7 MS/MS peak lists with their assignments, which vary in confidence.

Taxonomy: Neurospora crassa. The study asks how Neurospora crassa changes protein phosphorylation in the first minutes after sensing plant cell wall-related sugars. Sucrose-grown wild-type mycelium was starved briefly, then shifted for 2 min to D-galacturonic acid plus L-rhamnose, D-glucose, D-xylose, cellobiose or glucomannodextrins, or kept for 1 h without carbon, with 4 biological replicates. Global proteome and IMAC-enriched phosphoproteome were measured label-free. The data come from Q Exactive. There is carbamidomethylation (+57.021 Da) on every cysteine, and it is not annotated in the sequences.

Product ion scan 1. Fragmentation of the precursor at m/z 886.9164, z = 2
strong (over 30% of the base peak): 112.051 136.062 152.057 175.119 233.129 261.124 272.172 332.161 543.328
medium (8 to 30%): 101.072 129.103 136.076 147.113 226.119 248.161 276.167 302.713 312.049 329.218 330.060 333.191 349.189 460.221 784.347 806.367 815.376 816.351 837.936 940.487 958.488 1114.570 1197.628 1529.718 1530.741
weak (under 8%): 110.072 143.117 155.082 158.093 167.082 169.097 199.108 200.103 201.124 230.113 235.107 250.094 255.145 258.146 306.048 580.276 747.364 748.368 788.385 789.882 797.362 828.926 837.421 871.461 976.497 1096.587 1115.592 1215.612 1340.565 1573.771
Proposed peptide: PYAQT[+79.9663]GVSGTSTPIGTR
Probability correct: 0.35
Next best: PYAQTGVS[+79.9663]GTSTPIGTR - 0.25; PYAQTGVSGTST[+79.9663]PIGTR - 0.15; PYAQTGVSGTS[+79.9663]TPIGTR - 0.10
The peaks do not settle the modification site.
Marked peaks (best match):
101.072: imm. Q
136.076: imm. Y
158.093: y1-17
175.119: y1
233.129: a2
261.124: b2
276.167: y2
332.161: b3
333.191: y3
460.221: b4
543.328: y5
837.936: precursor-98^2
871.461: y9-18
958.488: y10-18
976.497: y10
1114.570: y12-18
1115.592: y12-18 isotope

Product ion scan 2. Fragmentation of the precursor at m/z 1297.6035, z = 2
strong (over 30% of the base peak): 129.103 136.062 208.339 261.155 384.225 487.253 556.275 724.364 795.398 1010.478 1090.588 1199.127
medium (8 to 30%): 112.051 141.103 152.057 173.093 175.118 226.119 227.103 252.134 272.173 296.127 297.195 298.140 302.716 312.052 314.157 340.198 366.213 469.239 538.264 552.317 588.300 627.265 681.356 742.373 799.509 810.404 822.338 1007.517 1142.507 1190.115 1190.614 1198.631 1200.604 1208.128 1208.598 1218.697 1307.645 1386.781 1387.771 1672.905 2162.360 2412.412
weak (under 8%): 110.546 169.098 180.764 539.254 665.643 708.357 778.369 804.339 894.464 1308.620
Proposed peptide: none found

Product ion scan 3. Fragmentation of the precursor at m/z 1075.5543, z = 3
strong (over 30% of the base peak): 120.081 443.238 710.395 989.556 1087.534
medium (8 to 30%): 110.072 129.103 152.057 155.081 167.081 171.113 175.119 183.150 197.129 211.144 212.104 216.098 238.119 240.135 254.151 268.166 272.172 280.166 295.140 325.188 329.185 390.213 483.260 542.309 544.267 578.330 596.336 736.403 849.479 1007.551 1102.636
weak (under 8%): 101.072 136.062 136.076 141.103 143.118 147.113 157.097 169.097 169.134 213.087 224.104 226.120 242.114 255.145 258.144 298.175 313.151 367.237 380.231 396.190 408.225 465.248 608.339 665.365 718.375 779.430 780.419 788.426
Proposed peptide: no reliable match

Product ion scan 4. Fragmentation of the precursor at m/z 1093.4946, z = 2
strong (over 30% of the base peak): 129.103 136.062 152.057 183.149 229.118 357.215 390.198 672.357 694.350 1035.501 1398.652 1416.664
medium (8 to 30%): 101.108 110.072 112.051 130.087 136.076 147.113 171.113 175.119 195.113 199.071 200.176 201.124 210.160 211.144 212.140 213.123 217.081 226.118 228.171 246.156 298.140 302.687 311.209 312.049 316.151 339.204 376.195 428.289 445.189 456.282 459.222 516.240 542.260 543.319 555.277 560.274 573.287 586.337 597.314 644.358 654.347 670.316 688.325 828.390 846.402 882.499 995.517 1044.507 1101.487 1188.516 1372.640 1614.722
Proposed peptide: KVEVSEPLSGSESAGATS[+79.9663]GGEK
Probability correct: 0.95
Molecular formula: C86H145N24O40P | Explained intensity: 45%
Marked peaks:
101.108: a1
129.103: y1-18
130.087: y1-17
147.113: y1
200.176: a2
210.160: b2-18
211.144: b2-17
228.171: b2
316.151: y3-17
339.204: b3-18
357.215: b3
390.198: y4
428.289: a4
445.189: EVSE internal
456.282: b4
459.222: y5-98
543.319: b5
560.274: y6-98
644.358: a6
654.347: b6-18
672.357: b6
688.325: y8-98
846.402: y10-98
882.499: b8
1044.507: precursor-98^2
1416.664: y16-98

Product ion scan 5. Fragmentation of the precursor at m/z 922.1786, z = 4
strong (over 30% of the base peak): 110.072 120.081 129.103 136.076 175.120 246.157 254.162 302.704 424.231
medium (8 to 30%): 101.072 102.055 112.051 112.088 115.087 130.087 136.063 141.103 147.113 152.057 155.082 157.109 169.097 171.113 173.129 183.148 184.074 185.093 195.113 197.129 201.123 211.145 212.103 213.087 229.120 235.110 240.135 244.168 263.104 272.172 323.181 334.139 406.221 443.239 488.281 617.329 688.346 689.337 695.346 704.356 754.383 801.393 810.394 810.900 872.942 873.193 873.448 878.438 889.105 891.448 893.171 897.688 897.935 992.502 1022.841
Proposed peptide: unassigned

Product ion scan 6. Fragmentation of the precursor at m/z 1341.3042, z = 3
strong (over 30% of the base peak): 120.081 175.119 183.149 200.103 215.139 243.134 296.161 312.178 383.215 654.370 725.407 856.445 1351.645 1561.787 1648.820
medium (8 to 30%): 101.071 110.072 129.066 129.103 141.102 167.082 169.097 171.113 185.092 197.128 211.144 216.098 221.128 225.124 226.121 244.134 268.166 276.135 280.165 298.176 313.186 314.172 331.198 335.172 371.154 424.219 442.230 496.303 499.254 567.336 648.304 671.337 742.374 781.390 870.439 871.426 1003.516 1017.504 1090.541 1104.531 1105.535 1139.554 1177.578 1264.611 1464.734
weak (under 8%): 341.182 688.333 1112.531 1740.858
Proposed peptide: not identified

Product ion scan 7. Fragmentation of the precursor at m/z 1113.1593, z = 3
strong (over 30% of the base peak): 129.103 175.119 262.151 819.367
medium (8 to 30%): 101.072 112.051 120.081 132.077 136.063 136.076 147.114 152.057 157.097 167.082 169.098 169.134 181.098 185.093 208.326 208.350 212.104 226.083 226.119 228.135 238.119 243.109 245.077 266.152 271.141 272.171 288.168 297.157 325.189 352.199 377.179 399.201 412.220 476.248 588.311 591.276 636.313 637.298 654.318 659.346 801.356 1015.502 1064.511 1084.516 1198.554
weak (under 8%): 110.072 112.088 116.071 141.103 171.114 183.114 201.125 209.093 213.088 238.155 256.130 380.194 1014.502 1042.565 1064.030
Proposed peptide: none found